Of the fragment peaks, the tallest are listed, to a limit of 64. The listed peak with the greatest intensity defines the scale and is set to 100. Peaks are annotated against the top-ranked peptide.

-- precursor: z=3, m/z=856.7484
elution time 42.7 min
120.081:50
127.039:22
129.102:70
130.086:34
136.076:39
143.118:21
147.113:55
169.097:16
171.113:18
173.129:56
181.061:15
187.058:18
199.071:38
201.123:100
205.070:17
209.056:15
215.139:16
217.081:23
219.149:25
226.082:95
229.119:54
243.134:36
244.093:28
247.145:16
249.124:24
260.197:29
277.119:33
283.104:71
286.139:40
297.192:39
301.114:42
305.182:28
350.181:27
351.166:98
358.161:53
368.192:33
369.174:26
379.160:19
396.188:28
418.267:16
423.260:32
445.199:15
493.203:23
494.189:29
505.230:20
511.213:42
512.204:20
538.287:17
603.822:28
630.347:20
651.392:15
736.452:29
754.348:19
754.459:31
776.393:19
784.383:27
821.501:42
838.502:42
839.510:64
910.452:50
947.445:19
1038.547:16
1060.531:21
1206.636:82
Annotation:
imm. F: 120.081
y1-H2O: 129.102
y1-NH3: 130.086
imm. Y: 136.076
y1: 147.113
b2-H2O: 226.082
b2: 244.093
y2: 260.197
b3-H2O: 283.104
internal-GLD: 286.139
internal-PAK: 297.192
b3: 301.114
internal-DIE: 358.161
y6-NH3 2+: 369.174
b4-H2O: 396.188
y3: 423.260
internal-DIEF: 505.230
b5-H2O: 511.213
b5-NH3: 512.204
y4: 538.287
y11 2+: 603.822
y8: 910.452
y9: 1038.547
y11: 1206.636
Candidates, best first:
* ENGLDIEFVDTEPAKGVSEDYLK, 99%
Modified residues: none | Chemical formula: C113H174N26O42 | Monoisotopic mass: 2567.2279 Da | Cleavages seen: 9 of 22 | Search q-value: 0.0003 | Observed mass: 2567.223 Da | Order not shown by the fragments: E1-N2, L4-E12, P13-A14, G16-E19

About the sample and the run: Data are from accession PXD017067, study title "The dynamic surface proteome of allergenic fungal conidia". The sample: organism: Alternaria alternata; material: resting conidia. Digested with trypsin. Run on Q Exactive.